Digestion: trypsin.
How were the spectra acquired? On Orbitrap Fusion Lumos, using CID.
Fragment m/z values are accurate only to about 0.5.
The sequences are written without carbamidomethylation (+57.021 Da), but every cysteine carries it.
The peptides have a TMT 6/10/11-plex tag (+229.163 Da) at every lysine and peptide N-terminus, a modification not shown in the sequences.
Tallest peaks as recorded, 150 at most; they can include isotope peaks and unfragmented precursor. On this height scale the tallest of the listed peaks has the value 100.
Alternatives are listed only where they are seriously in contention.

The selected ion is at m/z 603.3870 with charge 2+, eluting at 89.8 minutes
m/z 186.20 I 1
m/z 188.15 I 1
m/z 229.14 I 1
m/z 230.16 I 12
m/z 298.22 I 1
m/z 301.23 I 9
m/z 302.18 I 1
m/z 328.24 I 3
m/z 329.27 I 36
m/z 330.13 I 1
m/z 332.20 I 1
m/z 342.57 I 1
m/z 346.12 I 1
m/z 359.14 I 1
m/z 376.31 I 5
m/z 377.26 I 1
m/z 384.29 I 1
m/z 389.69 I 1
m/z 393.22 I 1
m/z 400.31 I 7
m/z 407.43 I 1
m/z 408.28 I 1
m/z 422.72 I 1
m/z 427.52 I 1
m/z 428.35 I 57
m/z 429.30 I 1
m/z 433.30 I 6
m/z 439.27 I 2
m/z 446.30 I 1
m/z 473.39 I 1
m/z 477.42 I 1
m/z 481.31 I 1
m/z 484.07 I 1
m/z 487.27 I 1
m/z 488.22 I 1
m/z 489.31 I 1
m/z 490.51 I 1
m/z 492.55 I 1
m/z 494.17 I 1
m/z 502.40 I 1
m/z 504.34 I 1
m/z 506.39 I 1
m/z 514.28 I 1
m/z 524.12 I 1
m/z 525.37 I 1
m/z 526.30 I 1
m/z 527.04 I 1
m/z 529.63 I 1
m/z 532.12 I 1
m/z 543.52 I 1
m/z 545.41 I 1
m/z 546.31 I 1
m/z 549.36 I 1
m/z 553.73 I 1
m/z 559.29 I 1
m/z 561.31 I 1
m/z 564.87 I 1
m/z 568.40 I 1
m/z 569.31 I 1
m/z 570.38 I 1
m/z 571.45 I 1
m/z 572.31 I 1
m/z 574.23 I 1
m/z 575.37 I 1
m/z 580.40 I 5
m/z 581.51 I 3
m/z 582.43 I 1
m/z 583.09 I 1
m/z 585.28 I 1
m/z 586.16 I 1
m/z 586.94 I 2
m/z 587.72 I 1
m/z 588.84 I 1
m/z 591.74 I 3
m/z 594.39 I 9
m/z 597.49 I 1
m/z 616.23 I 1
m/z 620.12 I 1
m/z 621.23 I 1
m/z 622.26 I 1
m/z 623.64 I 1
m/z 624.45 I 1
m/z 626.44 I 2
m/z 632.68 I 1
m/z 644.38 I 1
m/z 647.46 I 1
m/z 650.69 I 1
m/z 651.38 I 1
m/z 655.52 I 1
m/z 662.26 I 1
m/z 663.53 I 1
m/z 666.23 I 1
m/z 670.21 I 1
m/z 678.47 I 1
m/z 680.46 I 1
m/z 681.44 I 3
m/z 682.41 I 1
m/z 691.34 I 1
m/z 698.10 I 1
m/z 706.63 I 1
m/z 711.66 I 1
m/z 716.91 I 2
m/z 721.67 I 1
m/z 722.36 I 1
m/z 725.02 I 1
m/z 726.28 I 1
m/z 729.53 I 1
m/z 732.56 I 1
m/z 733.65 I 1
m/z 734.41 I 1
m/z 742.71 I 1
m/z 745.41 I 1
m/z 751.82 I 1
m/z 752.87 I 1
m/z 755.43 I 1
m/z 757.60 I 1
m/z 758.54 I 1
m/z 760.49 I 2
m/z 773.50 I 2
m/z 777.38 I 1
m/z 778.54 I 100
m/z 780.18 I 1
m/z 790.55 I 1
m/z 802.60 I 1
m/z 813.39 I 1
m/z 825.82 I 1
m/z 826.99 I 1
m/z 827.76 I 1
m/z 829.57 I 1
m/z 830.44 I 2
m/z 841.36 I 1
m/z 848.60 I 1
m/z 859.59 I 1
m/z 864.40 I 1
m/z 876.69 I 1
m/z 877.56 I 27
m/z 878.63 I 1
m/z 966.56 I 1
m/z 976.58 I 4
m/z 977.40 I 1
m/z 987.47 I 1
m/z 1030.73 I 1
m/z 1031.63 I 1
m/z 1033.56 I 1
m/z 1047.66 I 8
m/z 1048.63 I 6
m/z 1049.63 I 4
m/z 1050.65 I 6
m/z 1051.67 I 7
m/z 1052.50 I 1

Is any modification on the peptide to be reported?
Negative.

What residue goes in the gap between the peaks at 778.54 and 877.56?
The gap comes to 99.02. The residue that fits is valine (V), residue mass 99.07.

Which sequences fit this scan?
VVPTFGK - very strong, 99%

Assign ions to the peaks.
301.23 -> a1+, 329.27 -> b1+, 376.31 -> y1+, 377.26 -> y1+ isotope, 400.31 -> a2+, 428.35 -> b2+, 429.30 -> b2+ isotope, 433.30 -> y2+, 439.27 -> y6++, 580.40 -> y3+, 594.39 -> precursor-H2O++, 681.44 -> y4+, 682.41 -> y4+ isotope, 760.49 -> y5-H2O+, 773.50 -> b5+, 778.54 -> y5+, 877.56 -> y6+, 878.63 -> y6+ isotope